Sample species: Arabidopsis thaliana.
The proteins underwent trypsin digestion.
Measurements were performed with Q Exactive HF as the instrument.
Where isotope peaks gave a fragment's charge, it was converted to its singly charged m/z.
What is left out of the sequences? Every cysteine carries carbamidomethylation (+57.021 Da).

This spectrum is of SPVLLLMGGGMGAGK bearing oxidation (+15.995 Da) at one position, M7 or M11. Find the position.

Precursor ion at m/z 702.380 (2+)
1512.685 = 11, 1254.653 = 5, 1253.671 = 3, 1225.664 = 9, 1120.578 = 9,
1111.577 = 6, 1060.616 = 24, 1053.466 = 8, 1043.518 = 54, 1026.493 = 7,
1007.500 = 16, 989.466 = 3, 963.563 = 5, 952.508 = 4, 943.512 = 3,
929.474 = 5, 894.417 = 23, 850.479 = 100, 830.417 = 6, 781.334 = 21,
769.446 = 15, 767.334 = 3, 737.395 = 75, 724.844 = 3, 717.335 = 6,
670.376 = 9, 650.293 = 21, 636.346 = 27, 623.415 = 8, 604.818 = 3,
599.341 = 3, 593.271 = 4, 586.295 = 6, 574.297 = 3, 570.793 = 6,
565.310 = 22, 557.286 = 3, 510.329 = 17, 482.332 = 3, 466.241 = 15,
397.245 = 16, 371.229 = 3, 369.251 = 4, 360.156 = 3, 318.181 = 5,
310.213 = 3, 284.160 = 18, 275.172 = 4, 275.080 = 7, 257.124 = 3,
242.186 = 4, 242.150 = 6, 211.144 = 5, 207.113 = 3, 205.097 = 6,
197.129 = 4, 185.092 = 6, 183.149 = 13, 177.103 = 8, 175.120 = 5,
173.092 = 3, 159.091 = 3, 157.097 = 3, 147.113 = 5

Judged by y(7) at 593.271 and y(8) at 650.293, the fit is to M11 and not to M7. SPVLLLMGGGM(ox)GAGK, modified at M11.

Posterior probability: 0.90
Fragment ions: 147.113 is y(1); 157.097 is a(2); 185.092 is b(2); 275.172 is y(3); 284.160 is b(3); 310.213 is PVL internal; 369.251 is a(4); 397.245 is b(4); 482.332 is a(5); 510.329 is b(5); 586.295 is y(8)-CH4SO; 593.271 is y(7); 623.415 is b(6); 650.293 is y(8); 670.376 is parent-CH4SO 2+; 717.335 is y(9)-CH4SO; 781.334 is y(9); 830.417 is y(10)-CH4SO; 850.479 is b(9)-H2O; 894.417 is y(10); 1007.500 is y(11); 1120.578 is y(12)